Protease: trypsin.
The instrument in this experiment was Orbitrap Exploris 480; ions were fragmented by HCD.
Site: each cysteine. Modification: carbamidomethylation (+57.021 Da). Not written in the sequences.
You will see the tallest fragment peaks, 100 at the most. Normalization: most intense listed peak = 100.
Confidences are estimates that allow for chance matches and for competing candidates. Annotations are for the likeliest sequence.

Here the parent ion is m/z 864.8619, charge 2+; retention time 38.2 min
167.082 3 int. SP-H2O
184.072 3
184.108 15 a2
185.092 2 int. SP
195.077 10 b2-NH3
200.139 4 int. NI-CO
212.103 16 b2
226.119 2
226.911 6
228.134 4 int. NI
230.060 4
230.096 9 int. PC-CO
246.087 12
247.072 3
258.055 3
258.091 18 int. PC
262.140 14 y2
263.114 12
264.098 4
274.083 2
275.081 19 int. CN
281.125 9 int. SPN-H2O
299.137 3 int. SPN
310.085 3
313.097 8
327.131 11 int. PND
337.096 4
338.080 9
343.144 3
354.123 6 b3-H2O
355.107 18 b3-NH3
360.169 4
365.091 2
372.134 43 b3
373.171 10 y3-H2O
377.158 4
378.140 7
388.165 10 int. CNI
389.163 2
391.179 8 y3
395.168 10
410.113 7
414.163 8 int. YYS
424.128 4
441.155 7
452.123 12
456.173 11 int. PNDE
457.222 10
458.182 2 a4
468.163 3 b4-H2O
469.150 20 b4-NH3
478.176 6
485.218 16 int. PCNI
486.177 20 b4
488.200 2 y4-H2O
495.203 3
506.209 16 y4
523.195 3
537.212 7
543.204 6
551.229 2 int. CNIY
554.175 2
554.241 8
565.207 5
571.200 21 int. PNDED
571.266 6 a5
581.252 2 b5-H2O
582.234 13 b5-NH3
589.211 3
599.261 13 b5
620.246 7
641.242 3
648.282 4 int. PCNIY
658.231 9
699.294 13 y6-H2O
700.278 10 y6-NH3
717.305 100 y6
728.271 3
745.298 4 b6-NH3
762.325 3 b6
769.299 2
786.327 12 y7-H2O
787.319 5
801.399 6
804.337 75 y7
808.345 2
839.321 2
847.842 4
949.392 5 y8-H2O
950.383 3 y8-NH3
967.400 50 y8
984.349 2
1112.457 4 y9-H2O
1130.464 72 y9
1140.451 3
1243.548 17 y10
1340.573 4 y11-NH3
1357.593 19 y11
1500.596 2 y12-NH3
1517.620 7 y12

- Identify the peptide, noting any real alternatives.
  NPCNIYYSPNDEDK 0.99